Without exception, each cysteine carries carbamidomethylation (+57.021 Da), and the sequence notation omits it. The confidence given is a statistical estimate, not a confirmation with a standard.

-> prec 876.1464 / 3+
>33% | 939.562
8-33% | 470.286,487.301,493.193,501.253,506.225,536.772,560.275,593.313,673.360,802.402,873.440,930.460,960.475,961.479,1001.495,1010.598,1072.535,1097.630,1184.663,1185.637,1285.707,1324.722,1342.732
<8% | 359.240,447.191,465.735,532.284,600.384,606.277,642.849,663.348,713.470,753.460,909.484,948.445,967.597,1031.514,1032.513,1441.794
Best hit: LAM(ox)DLLEAGAALVGTSSAPELLQALR
Reliability: 0.99
Not ruled out: none found
Formula: C114H196N30O38S; Theoretical neutral mass: 2625.4048 Da; Precursor mass error: +4.8 ppm; Intensity explained: 69%; Bonds covered: 19 of 25; Precursor neutral mass: 2625.417 Da; Order not fixed by the main ion series: L1-D4, P19-E20, A24-R26
Fragment ions:
359.24	y3
447.19	b4
470.29	y8++
487.30	y4
532.28	a5
560.28	b5
600.38	y5
673.36	b6
713.47	y6
802.40	b7
873.44	b8
930.46	b9
939.56	y8
1001.50	b10
1010.60	y9
1072.54	b11
1097.63	y10
1184.66	y11
1285.71	y12
1324.72	y13-H2O
1342.73	y13
1441.79	y14

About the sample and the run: Sample details: organism: Synechococcus; treatment: cyanophage infection. The digest was prepared with trypsin. Instrument: Q Exactive, HCD.